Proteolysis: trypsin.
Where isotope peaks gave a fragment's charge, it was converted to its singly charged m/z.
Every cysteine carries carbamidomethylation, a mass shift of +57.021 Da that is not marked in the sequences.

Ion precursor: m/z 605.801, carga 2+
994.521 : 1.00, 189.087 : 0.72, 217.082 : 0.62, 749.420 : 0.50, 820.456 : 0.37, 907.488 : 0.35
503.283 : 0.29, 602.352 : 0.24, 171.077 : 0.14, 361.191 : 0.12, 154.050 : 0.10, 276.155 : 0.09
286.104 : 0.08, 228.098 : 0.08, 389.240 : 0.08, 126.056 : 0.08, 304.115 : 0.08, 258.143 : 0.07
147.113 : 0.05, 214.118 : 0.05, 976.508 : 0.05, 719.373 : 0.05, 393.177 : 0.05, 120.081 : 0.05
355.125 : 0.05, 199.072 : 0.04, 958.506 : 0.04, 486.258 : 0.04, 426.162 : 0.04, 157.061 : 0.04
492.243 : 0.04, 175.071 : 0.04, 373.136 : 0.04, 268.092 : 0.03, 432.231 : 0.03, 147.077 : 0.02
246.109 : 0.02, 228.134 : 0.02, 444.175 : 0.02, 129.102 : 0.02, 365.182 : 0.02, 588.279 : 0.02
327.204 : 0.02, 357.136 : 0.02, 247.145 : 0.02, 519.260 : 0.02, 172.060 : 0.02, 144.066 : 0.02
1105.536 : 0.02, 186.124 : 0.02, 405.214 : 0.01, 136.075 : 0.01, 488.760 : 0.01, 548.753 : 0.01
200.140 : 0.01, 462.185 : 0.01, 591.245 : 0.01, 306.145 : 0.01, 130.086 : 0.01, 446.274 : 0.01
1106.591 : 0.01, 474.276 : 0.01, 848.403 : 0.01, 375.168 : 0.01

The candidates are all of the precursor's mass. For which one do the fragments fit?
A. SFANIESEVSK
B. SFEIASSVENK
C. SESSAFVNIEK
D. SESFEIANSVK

The answer is SESSAFVNIEK, option C. Totals of matched b and y ions: 4 for A, 3 for B, 12 for C and 5 for D.

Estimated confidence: near certain
Assigned peaks:
y1 147.113
y2 276.155
y3 389.240
y4 503.283
y5 602.352
y6 749.420
y7 820.456
y8 907.488
y9 994.521
b2 217.082
b3 304.115
b5 462.185
y1-H2O 129.102
y1-NH3 130.086
y2-H2O 258.143
y4-NH3 486.258
y9-H2O 976.508
y9-H2O(2+) 488.760
b2-H2O 199.072
b3-H2O 286.104
b4-H2O 373.136
b5-H2O 444.175
b6-H2O 591.245
a2 189.087
int. SS-CO 147.077
int. SS-H2O 157.061
int. SS 175.071
int. VN-CO 186.124
int. NI-CO 200.140
int. VN 214.118
int. SSA-H2O 228.098
int. NI 228.134
int. SSA 246.109
int. FV 247.145
int. SAF 306.145
int. VNI 327.204
int. SSAF 393.177
int. SAFV 405.214
Imm-F 120.081